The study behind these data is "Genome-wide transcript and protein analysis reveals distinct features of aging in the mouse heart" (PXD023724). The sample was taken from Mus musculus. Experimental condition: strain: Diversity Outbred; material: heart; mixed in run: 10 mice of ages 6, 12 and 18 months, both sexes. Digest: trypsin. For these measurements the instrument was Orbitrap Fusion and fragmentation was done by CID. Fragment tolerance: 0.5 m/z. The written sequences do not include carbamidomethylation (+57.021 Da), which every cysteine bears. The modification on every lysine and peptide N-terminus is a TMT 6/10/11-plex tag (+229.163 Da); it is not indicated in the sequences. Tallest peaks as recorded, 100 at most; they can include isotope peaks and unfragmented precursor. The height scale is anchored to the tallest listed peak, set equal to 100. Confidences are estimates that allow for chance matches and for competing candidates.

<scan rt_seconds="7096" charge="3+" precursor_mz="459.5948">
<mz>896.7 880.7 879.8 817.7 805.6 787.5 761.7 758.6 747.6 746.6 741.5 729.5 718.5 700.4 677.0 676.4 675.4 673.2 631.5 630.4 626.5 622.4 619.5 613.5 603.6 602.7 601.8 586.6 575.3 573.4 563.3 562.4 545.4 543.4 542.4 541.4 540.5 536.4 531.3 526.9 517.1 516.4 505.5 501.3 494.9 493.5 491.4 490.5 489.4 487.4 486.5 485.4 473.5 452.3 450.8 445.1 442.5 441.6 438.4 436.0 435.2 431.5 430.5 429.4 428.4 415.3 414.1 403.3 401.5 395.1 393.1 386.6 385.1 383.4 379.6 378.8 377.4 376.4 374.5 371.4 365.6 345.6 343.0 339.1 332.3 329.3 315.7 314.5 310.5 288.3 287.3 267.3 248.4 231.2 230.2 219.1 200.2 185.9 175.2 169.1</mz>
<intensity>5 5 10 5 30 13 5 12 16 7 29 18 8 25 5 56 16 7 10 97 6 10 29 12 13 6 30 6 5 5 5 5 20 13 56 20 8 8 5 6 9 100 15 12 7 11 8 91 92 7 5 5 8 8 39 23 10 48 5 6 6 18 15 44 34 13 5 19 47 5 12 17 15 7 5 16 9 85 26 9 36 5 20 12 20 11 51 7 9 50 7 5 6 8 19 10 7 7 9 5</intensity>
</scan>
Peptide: IFEGANDILR (0.99)
PTMs: only the fixed ones
Chemical formula: C59[13C]4H102N15[15N]O18
Mass error: -2.7 ppm
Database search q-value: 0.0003
Source protein: Very long-chain specific acyl-CoA dehydrogenase, mitochondrial (Acadvl, P50544)
Protein's organism: Mus musculus
Order not shown by the fragments: I1-E3
Identified fragments:
  175.2 y1
  288.3 y2
  315.7 y5^2
  374.5 b5^2
  401.5 y3
  431.5 b6^2
  516.4 y4
  545.4 b8^2
  619.5 b3
  630.4 y5
  631.5 y5 M+1
  676.4 b4
  747.6 b5
  758.6 y7